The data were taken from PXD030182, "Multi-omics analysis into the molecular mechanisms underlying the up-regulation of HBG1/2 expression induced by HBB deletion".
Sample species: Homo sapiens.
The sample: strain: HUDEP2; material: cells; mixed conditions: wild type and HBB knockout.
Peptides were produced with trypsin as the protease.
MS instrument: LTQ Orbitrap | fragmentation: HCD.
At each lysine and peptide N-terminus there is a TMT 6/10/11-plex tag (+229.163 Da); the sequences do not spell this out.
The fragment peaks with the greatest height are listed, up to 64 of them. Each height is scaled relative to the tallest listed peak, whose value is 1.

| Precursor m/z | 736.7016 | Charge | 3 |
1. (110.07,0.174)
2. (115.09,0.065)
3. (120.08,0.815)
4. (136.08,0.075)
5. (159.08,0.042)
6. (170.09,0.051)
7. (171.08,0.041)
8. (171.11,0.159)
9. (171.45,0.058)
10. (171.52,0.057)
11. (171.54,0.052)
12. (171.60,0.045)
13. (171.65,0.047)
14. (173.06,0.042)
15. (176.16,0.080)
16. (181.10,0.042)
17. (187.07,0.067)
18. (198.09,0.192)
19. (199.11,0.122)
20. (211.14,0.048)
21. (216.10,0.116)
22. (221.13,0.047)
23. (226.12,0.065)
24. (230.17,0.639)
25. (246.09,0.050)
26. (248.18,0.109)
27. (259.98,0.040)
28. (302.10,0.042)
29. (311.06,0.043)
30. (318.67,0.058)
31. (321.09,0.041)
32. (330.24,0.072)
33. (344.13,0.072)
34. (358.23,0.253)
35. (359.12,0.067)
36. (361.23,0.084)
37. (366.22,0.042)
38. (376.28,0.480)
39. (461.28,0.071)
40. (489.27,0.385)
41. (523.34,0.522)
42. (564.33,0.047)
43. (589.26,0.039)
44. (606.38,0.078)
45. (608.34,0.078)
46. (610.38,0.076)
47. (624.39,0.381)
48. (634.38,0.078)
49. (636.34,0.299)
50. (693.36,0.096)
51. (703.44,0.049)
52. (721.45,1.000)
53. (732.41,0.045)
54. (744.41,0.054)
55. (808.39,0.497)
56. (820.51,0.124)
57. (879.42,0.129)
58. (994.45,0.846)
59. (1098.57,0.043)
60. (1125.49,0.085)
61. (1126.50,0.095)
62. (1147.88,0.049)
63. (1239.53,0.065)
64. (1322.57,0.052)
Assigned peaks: 376.28 = y1 +K | 523.34 = y2 +F | 624.39 = y3 +T | 721.45 = y4 +P | 361.23 = y4²⁺ | 358.23 = b1 +Q | 489.27 = b2 +M | 636.34 = b3 +F | 693.36 = b4 +G | 808.39 = b5 +N(deam) | 879.42 = b6 +A | 994.45 = b7 +D | 1125.49 = b8 +M | 1239.53 = b9 +N | 606.38 = y3-H2O | 703.44 = y4-H2O | 1322.57 = b10-H2O | 330.24 = a1 | 461.28 = a2 | 608.34 = a3 | 159.08 = N(deam)A-CO internal | 171.11 = PT-CO internal | 173.06 = GN(deam) internal | 181.10 = PT-H2O internal | 187.07 = N(deam)A internal | 198.09 = NT-H2O internal | 199.11 = PT internal | 216.10 = NT internal | 246.09 = MN internal | 302.10 = N(deam)AD internal | 359.12 = GN(deam)AD internal | 120.08 = immonium F | 230.17 = cleaved tag | 1126.50 = b8+i
Candidate sequences:
#1 QMFGN(deam)ADMNTFPTFK 0.99
Modifications: deamidation on N5
Formula: C94[13C]8H152N20[15N]2O28S2
Monoisotopic mass: 2207.0797 Da
Share of listed intensity explained: 81%
Protein: ATP synthase peripheral stalk subunit F6, mitochondrial (ATP5PF, P18859)
Residues: 80-94
Observed mass: 2207.083 Da
Order taken from the database: T10-F11